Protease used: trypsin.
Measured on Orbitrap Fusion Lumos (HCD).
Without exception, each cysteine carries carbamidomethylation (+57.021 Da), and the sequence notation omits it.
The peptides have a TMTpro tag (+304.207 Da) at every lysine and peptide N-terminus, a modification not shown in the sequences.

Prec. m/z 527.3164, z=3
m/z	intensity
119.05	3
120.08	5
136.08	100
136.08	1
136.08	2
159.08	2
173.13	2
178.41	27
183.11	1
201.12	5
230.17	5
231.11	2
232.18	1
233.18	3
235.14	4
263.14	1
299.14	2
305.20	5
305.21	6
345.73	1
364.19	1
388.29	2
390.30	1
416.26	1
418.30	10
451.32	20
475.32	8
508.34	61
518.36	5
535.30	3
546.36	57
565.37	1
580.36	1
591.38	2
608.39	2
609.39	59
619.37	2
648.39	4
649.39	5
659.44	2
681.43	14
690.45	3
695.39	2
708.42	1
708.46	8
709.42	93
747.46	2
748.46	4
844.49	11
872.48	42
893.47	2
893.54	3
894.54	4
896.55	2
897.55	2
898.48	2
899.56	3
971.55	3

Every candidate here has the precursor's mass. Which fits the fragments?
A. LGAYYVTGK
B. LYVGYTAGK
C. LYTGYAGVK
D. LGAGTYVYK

Option A, LGAYYVTGK.

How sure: 0.99
Fragment annotation:
136.08 imm Y
159.08 internal TG
173.13 internal VT-28
183.11 internal VT-18
201.12 internal VT
235.14 internal YV-28
263.14 internal YV
305.20 y3^2
305.21 intact tag
345.73 y4-18^2
364.19 internal YVT
390.30 a1
418.30 b1
451.32 y1
475.32 b2
508.34 y2
518.36 a3
546.36 b3
591.38 y3-18
609.39 y3
681.43 a4
690.45 y4-18
708.46 y4
709.42 b4
844.49 a5
872.48 b5
971.55 b6